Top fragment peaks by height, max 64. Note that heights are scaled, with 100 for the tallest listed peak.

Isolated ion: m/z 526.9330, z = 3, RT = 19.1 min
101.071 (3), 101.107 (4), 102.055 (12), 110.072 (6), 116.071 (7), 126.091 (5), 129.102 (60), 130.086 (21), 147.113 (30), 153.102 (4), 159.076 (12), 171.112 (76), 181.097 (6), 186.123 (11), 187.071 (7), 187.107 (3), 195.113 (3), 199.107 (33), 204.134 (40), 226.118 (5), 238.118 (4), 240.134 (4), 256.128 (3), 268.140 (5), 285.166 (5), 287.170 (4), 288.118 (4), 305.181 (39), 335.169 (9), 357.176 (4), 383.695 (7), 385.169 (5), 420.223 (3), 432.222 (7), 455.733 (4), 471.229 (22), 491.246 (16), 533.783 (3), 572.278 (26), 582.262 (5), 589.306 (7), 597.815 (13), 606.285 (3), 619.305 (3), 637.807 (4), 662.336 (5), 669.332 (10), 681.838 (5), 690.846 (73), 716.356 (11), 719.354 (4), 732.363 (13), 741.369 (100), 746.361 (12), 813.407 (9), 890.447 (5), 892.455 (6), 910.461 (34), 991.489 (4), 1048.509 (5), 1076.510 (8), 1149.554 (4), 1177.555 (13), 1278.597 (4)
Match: PTGEQRPPPQGETGK (high)
Mods: none
Precursor error: -1.7 ppm
From protein: Nestin (NES, P48681)
Organism: Homo sapiens
Neutral mass: 1577.777 Da
Residues whose order the peaks leave open: G11-E12
Assigned peaks: y1 +K = 147.113, y2 +G = 204.134, y3 +T = 305.181, y5 +GE = 491.246, y6 +Q = 619.305, y7 +P = 716.356, y8 +P = 813.407, y9 +P = 910.461, y9++ = 455.733, y10++ +R = 533.783, y11++ +Q = 597.815, y12++ +E = 662.336, y13++ +G = 690.846, y14++ +T = 741.369, b2 +PT = 199.107, b3 +G = 256.128, b4 +E = 385.169, b6 +QR = 669.332, b6++ = 335.169, b7++ +P = 383.695, b8++ +P = 432.222, b12++ = 637.807, y1-H2O = 129.102, y1-NH3 = 130.086, y2-H2O = 186.123, y2-NH3 = 187.107, y3-H2O = 287.170, y9-H2O = 892.455, y11-NH3++ = 589.306, y13-H2O++ = 681.838, y14-H2O++ = 732.363, b2-H2O = 181.097, b3-H2O = 238.118, a2 = 171.112, a4 = 357.176, int TG = 159.076, int GE = 187.071, int PP = 195.113, int PQ = 226.118, int QR = 285.166, int TGE = 288.118, int PPPQ = 420.223, int GEQR = 471.229, int PPPQGE = 606.285, immonium Q = 101.071, immonium K = 101.107, immonium E = 102.055

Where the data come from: Sampled organism(s): Homo sapiens. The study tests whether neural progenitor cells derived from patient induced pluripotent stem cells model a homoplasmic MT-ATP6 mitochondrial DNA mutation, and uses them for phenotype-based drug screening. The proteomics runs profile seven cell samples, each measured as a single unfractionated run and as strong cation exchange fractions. Conditions of this sample: method: strong cation exchange fractionation; extract: strong cation exchange peptide fraction; fraction: SCX fraction 4. Fragmented using HCD.